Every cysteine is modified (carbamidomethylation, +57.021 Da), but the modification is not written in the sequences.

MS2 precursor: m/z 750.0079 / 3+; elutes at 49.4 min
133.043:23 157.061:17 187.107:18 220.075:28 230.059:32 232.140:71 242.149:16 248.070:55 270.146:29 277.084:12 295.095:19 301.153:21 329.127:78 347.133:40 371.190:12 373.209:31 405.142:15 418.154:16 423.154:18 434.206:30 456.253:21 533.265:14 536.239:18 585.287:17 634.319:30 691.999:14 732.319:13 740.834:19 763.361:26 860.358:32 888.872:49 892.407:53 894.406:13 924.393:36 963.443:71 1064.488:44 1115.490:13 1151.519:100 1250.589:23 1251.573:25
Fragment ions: 187.107 b2 | 242.149 y4-H2O++ | 270.146 b3-H2O | 373.209 y3 | 860.358 y15++ | 888.872 y16++ | 924.393 y17++
ID: VSTLAGPSSDDENEEESKPEK - high, 90%
Modified residues: none
Formula: C91H146N24O42
Calculated mass: 2247.0026 Da
Intensity explained: 17%
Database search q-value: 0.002
Neutral mass: 2247.002 Da
Probably co-isolated: CSVSTAEETVSDGR, 2+, precursor 749.33. Ions: 232.140 y2 | 248.070 b2 | 533.265 y5 | 634.319 y6 | 763.361 y7 | 963.443 y9 | 1064.488 y10 | 1151.519 y11 | 1250.589 y12

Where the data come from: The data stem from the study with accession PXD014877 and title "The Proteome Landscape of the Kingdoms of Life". Experimental condition: organism: Gallus gallus; fraction: high-pH fraction 7. Enzymatic digestion was performed using trypsin. Spectra were recorded on Q Exactive using HCD fragmentation.